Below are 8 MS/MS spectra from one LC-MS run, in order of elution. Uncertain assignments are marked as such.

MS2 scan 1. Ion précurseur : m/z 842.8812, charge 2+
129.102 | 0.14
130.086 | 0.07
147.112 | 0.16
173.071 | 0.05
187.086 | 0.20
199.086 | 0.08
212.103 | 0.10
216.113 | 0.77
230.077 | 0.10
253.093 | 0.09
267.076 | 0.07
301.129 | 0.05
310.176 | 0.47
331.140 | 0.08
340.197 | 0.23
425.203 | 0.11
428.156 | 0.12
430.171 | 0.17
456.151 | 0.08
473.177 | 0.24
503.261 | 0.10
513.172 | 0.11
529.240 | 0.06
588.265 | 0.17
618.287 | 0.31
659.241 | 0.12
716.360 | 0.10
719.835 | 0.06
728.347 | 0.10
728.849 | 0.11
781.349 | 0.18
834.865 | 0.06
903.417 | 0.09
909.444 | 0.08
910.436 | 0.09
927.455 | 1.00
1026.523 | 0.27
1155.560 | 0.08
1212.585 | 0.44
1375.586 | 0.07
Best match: [Carbamidomethyl]-NDWGEVPNKYDYK
Posterior probability: 0.40
Runners-up: ND[Carbamidomethyl]WGEVPNKYDYK, 0.10
The doubt is over which residue is modified.
Marked peaks for the first candidate:
129.102 | 0.14 "y1-H2O+"
130.086 | 0.07 "y1-NH3+"
147.112 | 0.16 "y1+"
173.071 | 0.05 "none"
187.086 | 0.20 "none"
199.086 | 0.08 "none"
212.103 | 0.10 "int(PN)"
216.113 | 0.77 "none"
230.077 | 0.10 "none"
253.093 | 0.09 "none"
267.076 | 0.07 "none"
301.129 | 0.05 "none"
310.176 | 0.47 "y2+"
331.140 | 0.08 "none"
340.197 | 0.23 "int(PNK)"
425.203 | 0.11 "y3+"
428.156 | 0.12 "none"
430.171 | 0.17 "none"
456.151 | 0.08 "b3-NH3+"
473.177 | 0.24 "b3+"
503.261 | 0.10 "int(PNKY)"
513.172 | 0.11 "b4-NH3+"
529.240 | 0.06 "none"
588.265 | 0.17 "y4+"
618.287 | 0.31 "int(PNKYD)"
659.241 | 0.12 "b5+"
716.360 | 0.10 "y5+"
719.835 | 0.06 "none"
728.347 | 0.10 "none"
728.849 | 0.11 "none"
781.349 | 0.18 "int(PNKYDY)"
834.865 | 0.06 "none"
903.417 | 0.09 "none"
909.444 | 0.08 "y7-H2O+"
910.436 | 0.09 "y7-NH3+"
927.455 | 1.00 "y7+"
1026.523 | 0.27 "y8+"
1155.560 | 0.08 "y9+"
1212.585 | 0.44 "y10+"
1375.586 | 0.07 "b11+"

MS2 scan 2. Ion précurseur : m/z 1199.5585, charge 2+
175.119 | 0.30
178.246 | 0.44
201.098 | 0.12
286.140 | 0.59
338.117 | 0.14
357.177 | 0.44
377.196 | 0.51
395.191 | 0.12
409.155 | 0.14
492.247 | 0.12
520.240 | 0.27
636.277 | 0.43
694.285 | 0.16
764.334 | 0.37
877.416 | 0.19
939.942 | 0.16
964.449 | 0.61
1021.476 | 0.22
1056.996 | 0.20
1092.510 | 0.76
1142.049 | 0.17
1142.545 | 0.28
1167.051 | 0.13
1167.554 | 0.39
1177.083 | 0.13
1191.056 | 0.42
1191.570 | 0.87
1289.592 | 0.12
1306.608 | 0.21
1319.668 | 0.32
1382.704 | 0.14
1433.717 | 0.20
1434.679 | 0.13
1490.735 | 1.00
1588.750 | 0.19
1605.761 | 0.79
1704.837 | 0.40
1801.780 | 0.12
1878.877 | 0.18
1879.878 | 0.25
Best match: no confident match

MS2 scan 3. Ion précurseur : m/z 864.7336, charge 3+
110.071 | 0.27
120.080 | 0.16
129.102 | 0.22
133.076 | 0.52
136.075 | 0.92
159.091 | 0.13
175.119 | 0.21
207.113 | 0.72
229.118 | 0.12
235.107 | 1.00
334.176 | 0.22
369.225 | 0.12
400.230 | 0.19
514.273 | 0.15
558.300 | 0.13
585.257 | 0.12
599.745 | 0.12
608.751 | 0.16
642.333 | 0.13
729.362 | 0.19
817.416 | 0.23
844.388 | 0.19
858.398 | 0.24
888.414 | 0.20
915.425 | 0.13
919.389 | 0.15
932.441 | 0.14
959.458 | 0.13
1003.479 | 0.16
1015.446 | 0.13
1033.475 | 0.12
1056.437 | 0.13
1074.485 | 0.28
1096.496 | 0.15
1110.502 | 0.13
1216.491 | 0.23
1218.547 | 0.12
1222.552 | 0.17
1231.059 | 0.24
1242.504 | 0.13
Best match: YAVENNNNLLVTGYADSATGTPQR, carrying an aluminium ion in place of three protons (+23.958 Da) at an undetermined site
Posterior probability: 0.40
Marked peaks:
110.071 | 0.27 "none"
120.080 | 0.16 "none"
129.102 | 0.22 "none"
133.076 | 0.52 "none"
136.075 | 0.92 "imm(Y)"
159.091 | 0.13 "none"
175.119 | 0.21 "y1+"
207.113 | 0.72 "a2+"
229.118 | 0.12 "none"
235.107 | 1.00 "b2+"
334.176 | 0.22 "b3+"
369.225 | 0.12 "none"
400.230 | 0.19 "y3+"
514.273 | 0.15 "none"
558.300 | 0.13 "y5+"
585.257 | 0.12 "none"
599.745 | 0.12 "none"
608.751 | 0.16 "none"
642.333 | 0.13 "none"
729.362 | 0.19 "none"
817.416 | 0.23 "y8+"
844.388 | 0.19 "none"
858.398 | 0.24 "none"
888.414 | 0.20 "none"
915.425 | 0.13 "none"
919.389 | 0.15 "none"
932.441 | 0.14 "y9+"
959.458 | 0.13 "none"
1003.479 | 0.16 "y10+"
1015.446 | 0.13 "none"
1033.475 | 0.12 "none"
1056.437 | 0.13 "b9+"
1074.485 | 0.28 "none"
1096.496 | 0.15 "none"
1110.502 | 0.13 "none"
1216.491 | 0.23 "none"
1218.547 | 0.12 "none"
1222.552 | 0.17 "none"
1231.059 | 0.24 "none"
1242.504 | 0.13 "none"

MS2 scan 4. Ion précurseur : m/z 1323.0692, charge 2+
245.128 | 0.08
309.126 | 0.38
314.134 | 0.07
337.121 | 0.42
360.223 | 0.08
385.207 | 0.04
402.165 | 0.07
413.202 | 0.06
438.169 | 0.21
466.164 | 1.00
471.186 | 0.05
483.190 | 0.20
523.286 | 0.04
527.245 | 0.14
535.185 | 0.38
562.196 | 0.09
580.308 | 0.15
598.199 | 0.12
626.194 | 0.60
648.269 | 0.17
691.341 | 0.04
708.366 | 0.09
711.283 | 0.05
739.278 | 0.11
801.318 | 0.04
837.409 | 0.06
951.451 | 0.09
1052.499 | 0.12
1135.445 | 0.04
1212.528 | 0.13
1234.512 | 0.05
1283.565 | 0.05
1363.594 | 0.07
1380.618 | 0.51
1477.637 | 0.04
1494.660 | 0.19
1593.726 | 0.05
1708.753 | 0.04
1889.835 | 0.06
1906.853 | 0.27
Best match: [Delta:H(2)C(2)]-M[Oxidation]YEC[Carbamidomethyl]LPTDVNPAC[Carbamidomethyl]TNEQGYNVK
Posterior probability: 0.90
Precursor mass error: -0.2 ppm
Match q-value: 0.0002
Marked peaks:
245.128 | 0.08 "none"
309.126 | 0.38 "a2+"
314.134 | 0.07 "int(PTD)"
337.121 | 0.42 "b2+"
360.223 | 0.08 "y3+"
385.207 | 0.04 "none"
402.165 | 0.07 "b3-CH4SO+"
413.202 | 0.06 "int(PTDV)"
438.169 | 0.21 "a3+"
466.164 | 1.00 "b3+"
471.186 | 0.05 "none"
483.190 | 0.20 "none"
523.286 | 0.04 "y4+"
527.245 | 0.14 "int(PTDVN)"
535.185 | 0.38 "none"
562.196 | 0.09 "b4-CH4SO+"
580.308 | 0.15 "y5+"
598.199 | 0.12 "a4+"
626.194 | 0.60 "b4+"
648.269 | 0.17 "none"
691.341 | 0.04 "y6-NH3+"
708.366 | 0.09 "y6+"
711.283 | 0.05 "a5+"
739.278 | 0.11 "b5+"
801.318 | 0.04 "none"
837.409 | 0.06 "y7+"
951.451 | 0.09 "y8+"
1052.499 | 0.12 "y9+"
1135.445 | 0.04 "none"
1212.528 | 0.13 "y10+"
1234.512 | 0.05 "none"
1283.565 | 0.05 "y11+"
1363.594 | 0.07 "y12-NH3+"
1380.618 | 0.51 "y12+"
1477.637 | 0.04 "y13-NH3+"
1494.660 | 0.19 "y13+"
1593.726 | 0.05 "y14+"
1708.753 | 0.04 "y15+"
1889.835 | 0.06 "y17-NH3+"
1906.853 | 0.27 "y17+"

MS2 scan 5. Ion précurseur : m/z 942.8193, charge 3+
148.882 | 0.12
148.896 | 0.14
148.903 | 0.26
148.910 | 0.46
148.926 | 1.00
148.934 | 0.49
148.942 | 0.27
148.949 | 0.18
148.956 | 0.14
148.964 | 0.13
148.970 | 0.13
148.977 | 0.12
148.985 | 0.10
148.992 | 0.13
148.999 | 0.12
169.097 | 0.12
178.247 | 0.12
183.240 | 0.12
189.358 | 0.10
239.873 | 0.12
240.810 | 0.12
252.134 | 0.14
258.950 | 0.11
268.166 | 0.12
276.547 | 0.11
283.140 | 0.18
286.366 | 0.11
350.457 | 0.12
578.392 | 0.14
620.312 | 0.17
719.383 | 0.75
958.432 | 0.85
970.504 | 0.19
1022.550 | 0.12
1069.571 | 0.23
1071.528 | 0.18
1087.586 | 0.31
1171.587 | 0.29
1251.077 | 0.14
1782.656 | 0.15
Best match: [Delta:H(2)C(2)]-QLHSQVPATVPANSSIVLPMSFYADK
Posterior probability: 0.35
Marked peaks:
148.882 | 0.12 "none"
148.896 | 0.14 "none"
148.903 | 0.26 "none"
148.910 | 0.46 "none"
148.926 | 1.00 "none"
148.934 | 0.49 "none"
148.942 | 0.27 "none"
148.949 | 0.18 "none"
148.956 | 0.14 "none"
148.964 | 0.13 "none"
148.970 | 0.13 "none"
148.977 | 0.12 "none"
148.985 | 0.10 "none"
148.992 | 0.13 "none"
148.999 | 0.12 "none"
169.097 | 0.12 "none"
178.247 | 0.12 "none"
183.240 | 0.12 "none"
189.358 | 0.10 "none"
239.873 | 0.12 "none"
240.810 | 0.12 "none"
252.134 | 0.14 "none"
258.950 | 0.11 "none"
268.166 | 0.12 "b2+"
276.547 | 0.11 "none"
283.140 | 0.18 "int(PAN)"
286.366 | 0.11 "none"
350.457 | 0.12 "none"
578.392 | 0.14 "none"
620.312 | 0.17 "b5+"
719.383 | 0.75 "b6+"
958.432 | 0.85 "y8+"
970.504 | 0.19 "y18++"
1022.550 | 0.12 "none"
1069.571 | 0.23 "b10-H2O+"
1071.528 | 0.18 "y9+"
1087.586 | 0.31 "b10+"
1171.587 | 0.29 "none"
1251.077 | 0.14 "none"
1782.656 | 0.15 "none"

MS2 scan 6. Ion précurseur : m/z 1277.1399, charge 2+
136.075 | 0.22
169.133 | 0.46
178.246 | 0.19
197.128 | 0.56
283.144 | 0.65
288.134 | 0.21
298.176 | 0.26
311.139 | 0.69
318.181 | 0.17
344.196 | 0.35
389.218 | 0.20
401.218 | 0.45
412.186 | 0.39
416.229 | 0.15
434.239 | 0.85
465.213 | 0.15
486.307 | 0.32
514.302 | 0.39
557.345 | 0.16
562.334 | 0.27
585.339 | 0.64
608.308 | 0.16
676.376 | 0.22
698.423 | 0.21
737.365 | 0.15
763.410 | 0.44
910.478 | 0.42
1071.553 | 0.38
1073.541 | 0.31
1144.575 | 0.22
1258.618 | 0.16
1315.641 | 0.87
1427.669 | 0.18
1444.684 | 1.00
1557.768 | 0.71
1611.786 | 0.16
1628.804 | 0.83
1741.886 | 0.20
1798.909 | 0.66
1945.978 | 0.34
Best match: YFTPVFGLAIEGNAYFSNKPW[Trp->Kynurenin]K
Posterior probability: 0.90
Precursor mass error: -3.4 ppm
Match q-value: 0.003
Marked peaks:
136.075 | 0.22 "imm(Y)"
169.133 | 0.46 "int(PV-CO)"
178.246 | 0.19 "none"
197.128 | 0.56 "int(PV)"
283.144 | 0.65 "a2+"
288.134 | 0.21 "int(PW[Trp->Kynurenin])"
298.176 | 0.26 "int(TPV)"
311.139 | 0.69 "b2+"
318.181 | 0.17 "int(FGL)"
344.196 | 0.35 "int(PVF)"
389.218 | 0.20 "int(FGLA)"
401.218 | 0.45 "int(PVFG)"
412.186 | 0.39 "b3+"
416.229 | 0.15 "y3-H2O+"
434.239 | 0.85 "y3+"
465.213 | 0.15 "none"
486.307 | 0.32 "none"
514.302 | 0.39 "int(PVFGL)"
557.345 | 0.16 "none"
562.334 | 0.27 "y4+"
585.339 | 0.64 "int(PVFGLA)"
608.308 | 0.16 "b5+"
676.376 | 0.22 "y5+"
698.423 | 0.21 "none"
737.365 | 0.15 "b6-H2O+"
763.410 | 0.44 "y6+"
910.478 | 0.42 "y7+"
1071.553 | 0.38 "y19++"
1073.541 | 0.31 "y8+"
1144.575 | 0.22 "y9+"
1258.618 | 0.16 "y10+"
1315.641 | 0.87 "y11+"
1427.669 | 0.18 "y12-NH3+"
1444.684 | 1.00 "y12+"
1557.768 | 0.71 "y13+"
1611.786 | 0.16 "y14-NH3+"
1628.804 | 0.83 "y14+"
1741.886 | 0.20 "y15+"
1798.909 | 0.66 "y16+"
1945.978 | 0.34 "y17+"

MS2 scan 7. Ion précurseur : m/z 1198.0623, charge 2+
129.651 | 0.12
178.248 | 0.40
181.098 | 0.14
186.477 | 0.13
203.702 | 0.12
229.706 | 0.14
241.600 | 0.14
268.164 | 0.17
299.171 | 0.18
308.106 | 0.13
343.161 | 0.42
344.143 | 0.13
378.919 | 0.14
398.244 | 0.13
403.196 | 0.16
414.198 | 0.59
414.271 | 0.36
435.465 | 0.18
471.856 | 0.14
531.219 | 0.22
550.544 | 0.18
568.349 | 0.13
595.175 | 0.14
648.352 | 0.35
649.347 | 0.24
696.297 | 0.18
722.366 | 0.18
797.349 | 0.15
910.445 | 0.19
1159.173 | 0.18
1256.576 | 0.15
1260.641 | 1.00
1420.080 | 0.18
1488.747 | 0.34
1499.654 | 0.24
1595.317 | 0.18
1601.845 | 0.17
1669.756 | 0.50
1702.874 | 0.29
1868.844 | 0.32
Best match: DLNALAQGLDEN[Deamidated]TEFDMLQTR
Posterior probability: 0.65
Marked peaks:
129.651 | 0.12 "none"
178.248 | 0.40 "none"
181.098 | 0.14 "none"
186.477 | 0.13 "none"
203.702 | 0.12 "none"
229.706 | 0.14 "none"
241.600 | 0.14 "none"
268.164 | 0.17 "none"
299.171 | 0.18 "int(LNA)"
308.106 | 0.13 "none"
343.161 | 0.42 "b3+"
344.143 | 0.13 "none"
378.919 | 0.14 "none"
398.244 | 0.13 "none"
403.196 | 0.16 "none"
414.198 | 0.59 "b4+"
414.271 | 0.36 "none"
435.465 | 0.18 "none"
471.856 | 0.14 "none"
531.219 | 0.22 "none"
550.544 | 0.18 "none"
568.349 | 0.13 "none"
595.175 | 0.14 "none"
648.352 | 0.35 "y5+"
649.347 | 0.24 "none"
696.297 | 0.18 "none"
722.366 | 0.18 "none"
797.349 | 0.15 "none"
910.445 | 0.19 "y7+"
1159.173 | 0.18 "none"
1256.576 | 0.15 "none"
1260.641 | 1.00 "none"
1420.080 | 0.18 "none"
1488.747 | 0.34 "none"
1499.654 | 0.24 "y12+"
1595.317 | 0.18 "none"
1601.845 | 0.17 "none"
1669.756 | 0.50 "y14+"
1702.874 | 0.29 "none"
1868.844 | 0.32 "y16+"

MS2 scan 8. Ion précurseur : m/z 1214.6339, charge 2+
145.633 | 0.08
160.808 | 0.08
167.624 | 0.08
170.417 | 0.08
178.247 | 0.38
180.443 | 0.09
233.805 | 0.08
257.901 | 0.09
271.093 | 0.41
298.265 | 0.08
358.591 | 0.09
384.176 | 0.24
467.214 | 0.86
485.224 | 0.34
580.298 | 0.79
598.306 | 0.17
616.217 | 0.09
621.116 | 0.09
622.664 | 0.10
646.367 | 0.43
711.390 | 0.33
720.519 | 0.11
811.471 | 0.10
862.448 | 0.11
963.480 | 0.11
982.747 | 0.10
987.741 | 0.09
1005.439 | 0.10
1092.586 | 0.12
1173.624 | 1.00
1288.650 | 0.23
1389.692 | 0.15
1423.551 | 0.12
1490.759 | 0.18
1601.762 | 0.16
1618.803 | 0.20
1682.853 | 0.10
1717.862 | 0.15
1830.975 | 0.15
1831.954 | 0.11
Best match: [Delta:H(2)C(2)]-DELTILVQTTDPLTSEPFNLR
Posterior probability: 0.85
Precursor mass error: -0.0 ppm
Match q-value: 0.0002
Marked peaks:
145.633 | 0.08 "none"
160.808 | 0.08 "none"
167.624 | 0.08 "none"
170.417 | 0.08 "none"
178.247 | 0.38 "none"
180.443 | 0.09 "none"
233.805 | 0.08 "none"
257.901 | 0.09 "none"
271.093 | 0.41 "b2+"
298.265 | 0.08 "none"
358.591 | 0.09 "none"
384.176 | 0.24 "b3+"
467.214 | 0.86 "b4-H2O+"
485.224 | 0.34 "b4+"
580.298 | 0.79 "b5-H2O+"
598.306 | 0.17 "b5+"
616.217 | 0.09 "none"
621.116 | 0.09 "none"
622.664 | 0.10 "none"
646.367 | 0.43 "y5+"
711.390 | 0.33 "b6+"
720.519 | 0.11 "none"
811.471 | 0.10 "none"
862.448 | 0.11 "y7+"
963.480 | 0.11 "y8+"
982.747 | 0.10 "none"
987.741 | 0.09 "none"
1005.439 | 0.10 "none"
1092.586 | 0.12 "none"
1173.624 | 1.00 "y10+"
1288.650 | 0.23 "y11+"
1389.692 | 0.15 "y12+"
1423.551 | 0.12 "none"
1490.759 | 0.18 "y13+"
1601.762 | 0.16 "y14-NH3+"
1618.803 | 0.20 "y14+"
1682.853 | 0.10 "none"
1717.862 | 0.15 "y15+"
1830.975 | 0.15 "y16+"
1831.954 | 0.11 "none"

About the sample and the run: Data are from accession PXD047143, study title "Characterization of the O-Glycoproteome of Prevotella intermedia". This one is from Prevotella intermedia ATCC 25611 = DSM 20706. Sample conditions: strain: ATCC 25611. Protein digestion was performed with trypsin. The mass spectrometer used for acquisition was Orbitrap Fusion Lumos.